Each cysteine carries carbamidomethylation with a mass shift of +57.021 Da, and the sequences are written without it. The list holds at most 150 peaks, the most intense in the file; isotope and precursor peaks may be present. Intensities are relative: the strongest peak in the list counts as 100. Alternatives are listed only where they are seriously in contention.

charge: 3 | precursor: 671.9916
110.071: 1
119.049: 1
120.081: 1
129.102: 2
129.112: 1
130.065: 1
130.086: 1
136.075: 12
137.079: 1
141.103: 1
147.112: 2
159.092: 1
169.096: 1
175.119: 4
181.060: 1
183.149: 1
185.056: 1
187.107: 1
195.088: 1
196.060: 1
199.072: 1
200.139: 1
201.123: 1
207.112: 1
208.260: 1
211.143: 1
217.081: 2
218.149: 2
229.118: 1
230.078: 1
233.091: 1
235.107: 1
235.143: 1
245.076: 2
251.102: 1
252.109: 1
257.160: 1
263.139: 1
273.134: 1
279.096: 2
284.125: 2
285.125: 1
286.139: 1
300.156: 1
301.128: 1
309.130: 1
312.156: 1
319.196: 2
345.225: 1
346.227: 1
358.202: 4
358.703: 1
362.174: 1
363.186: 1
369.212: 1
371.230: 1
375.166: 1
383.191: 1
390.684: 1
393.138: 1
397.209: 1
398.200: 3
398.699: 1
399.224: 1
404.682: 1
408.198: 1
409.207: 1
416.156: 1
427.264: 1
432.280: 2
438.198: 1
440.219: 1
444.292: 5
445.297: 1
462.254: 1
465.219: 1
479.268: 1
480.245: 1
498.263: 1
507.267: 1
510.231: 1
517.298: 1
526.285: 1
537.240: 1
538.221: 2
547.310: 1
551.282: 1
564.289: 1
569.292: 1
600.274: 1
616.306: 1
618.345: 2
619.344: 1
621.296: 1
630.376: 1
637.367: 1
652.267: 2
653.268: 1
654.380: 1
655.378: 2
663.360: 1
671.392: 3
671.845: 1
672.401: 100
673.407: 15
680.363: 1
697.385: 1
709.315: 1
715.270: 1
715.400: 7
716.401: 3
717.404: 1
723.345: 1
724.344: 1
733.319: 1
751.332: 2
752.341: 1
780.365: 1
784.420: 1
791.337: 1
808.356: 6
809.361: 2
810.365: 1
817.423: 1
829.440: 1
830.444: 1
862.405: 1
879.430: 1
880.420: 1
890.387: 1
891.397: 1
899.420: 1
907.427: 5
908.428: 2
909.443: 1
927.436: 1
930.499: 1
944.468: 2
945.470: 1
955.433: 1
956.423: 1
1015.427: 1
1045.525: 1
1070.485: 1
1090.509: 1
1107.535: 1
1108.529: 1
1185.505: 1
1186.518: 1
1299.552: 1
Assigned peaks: 136.075: imm(Y); 715.400: y7; 808.356: b8; 907.427: b9; 358.202: y7^2+; 716.401: y7 13C; 129.102: y1-18; 245.076: b2; 751.332: b7; 147.112: y1; 618.345: y6; 279.096: int(YD); 652.267: b6; 284.125: int(PAD); 908.428: b9 13C; 218.149: y2; 809.361: b8 13C; 432.280: y4; 319.196: y3; 217.081: a2; 944.468: y9; 538.221: b5; 110.071: imm(H); 547.310: y5; 829.440: y8; 879.430: a9; 358.703: y7^2+ 13C; 752.341: b7 13C; 130.086: y1-17; 1107.535: y10; 408.198: int(VGHN); 137.079: imm(Y) 13C; 286.139: int(EVG); 791.337: b8-17; 653.268: b6 13C; 251.102: int(YD-28); 830.444: y8 13C; 510.231: a5; 397.209: int(PADL); 569.292: int(PADLTA); 169.096: int(PA); 393.138: int(YDN); 810.365: b8 13C2; 927.436: y9-17; 300.156: int(ADL); 1186.518: b11 13C; 235.143: int(VY-28); 1185.505: b11; 1108.529: y10 13C; 945.470: y9 13C; 201.123: y2-17; 717.404: y7 13C2; 309.130: int(GHN); 1299.552: b12; 723.345: a7; 141.103: int(PA-28); 1090.509: y10-17; 252.109: int(HN); 780.365: a8; 733.319: b7-18; 619.344: y6 13C; 697.385: y7-18; 229.118: int(EV); 404.682: b8^2+; 1070.485: b10; 200.139: y2-18; 230.078: int(DN); 263.139: int(VY); 195.088: int(GH); 724.344: a7 13C
Matches:
1) DEVGHNVGVYDNPADLTAK | very high
PTMs: none
Formula: C86H132N24O32
Matched intensity: 36%
Backbone bonds with an ion: 15 of 18
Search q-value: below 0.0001
Order taken from the database: D1-E2, V3-H5

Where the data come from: Digested with trypsin. Tandem mass spectra were obtained on Q Exactive by means of HCD fragmentation.